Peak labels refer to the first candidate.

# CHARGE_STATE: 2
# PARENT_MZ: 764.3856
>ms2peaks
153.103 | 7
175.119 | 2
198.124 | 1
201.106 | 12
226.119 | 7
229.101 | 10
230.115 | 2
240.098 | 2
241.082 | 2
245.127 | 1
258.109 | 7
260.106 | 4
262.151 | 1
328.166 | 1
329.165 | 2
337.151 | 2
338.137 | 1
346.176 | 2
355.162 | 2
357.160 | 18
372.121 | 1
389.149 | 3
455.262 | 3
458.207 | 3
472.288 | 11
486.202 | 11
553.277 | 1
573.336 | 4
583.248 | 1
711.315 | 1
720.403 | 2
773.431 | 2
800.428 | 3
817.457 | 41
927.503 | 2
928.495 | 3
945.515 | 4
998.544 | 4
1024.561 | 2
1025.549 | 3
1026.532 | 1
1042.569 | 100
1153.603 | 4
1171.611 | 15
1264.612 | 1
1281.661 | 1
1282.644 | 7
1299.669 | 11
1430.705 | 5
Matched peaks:
175.119,y1
262.151,y2
472.288,y4
573.336,y5
720.403,y6
817.457,y7
945.515,y8
1042.569,y9
1171.611,y10
1299.669,y11
1430.705,y12
229.101,b2
357.160,b3
486.202,b4
711.315,b6
245.127,y2-NH3
455.262,y4-NH3
800.428,y7-NH3
927.503,y8-H2O
928.495,y8-NH3
1024.561,y9-H2O
1025.549,y9-NH3
1153.603,y10-H2O
1281.661,y11-H2O
1282.644,y11-NH3
201.106,a2
329.165,a3
458.207,a4
198.124,PQ-CO internal
226.119,PQ internal
230.115,QE-CO internal
240.098,QE-H2O internal
258.109,QE internal
260.106,MQ internal
328.166,PFT-H2O internal
337.151,QEP-H2O internal
346.176,PFT internal
355.162,QEP internal
389.149,MQE internal
Peptide candidates:
1. PMQEPQPFTPISR: near certain, 99%
PTMs: none
Monoisotopic mass: 1526.7551 Da
Mass error: +1.0 ppm
Matched intensity: 94%
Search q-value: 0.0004
Source protein: Eukaryotic translation initiation factor 4 gamma 3 isoform X1 (LOC113495640, A0A7E5VPR5)
Protein's organism: Trichoplusia ni
Measured neutral mass: 1526.757 Da

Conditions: The study's record names Spodoptera frugiperda and Trichoplusia ni. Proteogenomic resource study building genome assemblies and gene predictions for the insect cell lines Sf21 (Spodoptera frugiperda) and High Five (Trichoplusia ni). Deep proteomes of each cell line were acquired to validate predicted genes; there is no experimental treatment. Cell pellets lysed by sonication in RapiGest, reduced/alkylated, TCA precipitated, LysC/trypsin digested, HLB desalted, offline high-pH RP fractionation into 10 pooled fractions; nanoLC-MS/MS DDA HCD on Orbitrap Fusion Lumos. The sample: strain: High Five; material: cells; extract: tryptic peptides, high pH reversed-phase prefractionated; method: MaxQuant Andromeda peak list, HCD FTMS. The protease here was trypsin. Charge deconvolution was applied to those fragments whose charge was readable.